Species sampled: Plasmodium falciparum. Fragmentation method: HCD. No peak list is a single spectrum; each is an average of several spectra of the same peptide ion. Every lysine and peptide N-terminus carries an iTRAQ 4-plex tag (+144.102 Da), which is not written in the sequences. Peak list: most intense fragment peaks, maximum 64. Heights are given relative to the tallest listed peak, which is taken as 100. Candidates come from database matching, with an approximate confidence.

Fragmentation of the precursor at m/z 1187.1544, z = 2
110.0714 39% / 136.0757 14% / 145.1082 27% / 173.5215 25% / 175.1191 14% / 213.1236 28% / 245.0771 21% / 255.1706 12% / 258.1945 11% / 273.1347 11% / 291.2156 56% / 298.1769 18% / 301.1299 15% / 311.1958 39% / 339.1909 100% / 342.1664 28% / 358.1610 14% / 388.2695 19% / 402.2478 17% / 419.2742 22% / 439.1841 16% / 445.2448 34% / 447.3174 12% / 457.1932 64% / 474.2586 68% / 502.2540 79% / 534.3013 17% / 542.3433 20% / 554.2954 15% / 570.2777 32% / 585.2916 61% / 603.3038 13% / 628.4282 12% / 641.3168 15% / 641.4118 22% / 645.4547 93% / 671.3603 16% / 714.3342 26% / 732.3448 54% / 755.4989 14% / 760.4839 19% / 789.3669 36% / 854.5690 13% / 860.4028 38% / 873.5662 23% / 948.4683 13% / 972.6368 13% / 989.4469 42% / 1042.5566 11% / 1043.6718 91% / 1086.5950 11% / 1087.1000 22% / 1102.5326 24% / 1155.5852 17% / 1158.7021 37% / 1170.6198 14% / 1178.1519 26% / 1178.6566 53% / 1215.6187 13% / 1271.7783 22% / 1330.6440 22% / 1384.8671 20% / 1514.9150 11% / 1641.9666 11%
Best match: GHYTEGAELIDAVLDVVRK
Probability: 99%
Other contenders: -
Modified residues: only the fixed ones
Source protein: Tubulin beta chain (PF10_0084, Q7KQL5)
Species: Plasmodium falciparum
Assigned peaks: 339.1909: b2, 645.4547: y4, 1043.6718: y8, 502.2540: b3, 474.2586: a3, 585.2916: b4-H2O, 291.2156: y1, 732.3448: b5, 1178.6566: p-H2O++ iso1, 989.4469: b8, 311.1958: a2, 110.0714: immonium H, 860.4028: b7, 1158.7021: y9, 789.3669: b6, 145.1082: cleaved tag, 1178.1519: p-H2O++, 714.3342: b5-H2O, 1102.5326: b9, 873.5662: y6, 1271.7783: y10, 1087.1000: y18++ iso1, 1330.6440: b11, 1384.8671: y11, 760.4839: y5, 301.1299: internal-HY, 136.0757: immonium Y, 972.6368: y7, 603.3038: b4, 1215.6187: b10, 628.4282: y4-NH3, 447.3174: y2, 273.1347: internal-HY-CO, 1086.5950: y18++, 1641.9666: y14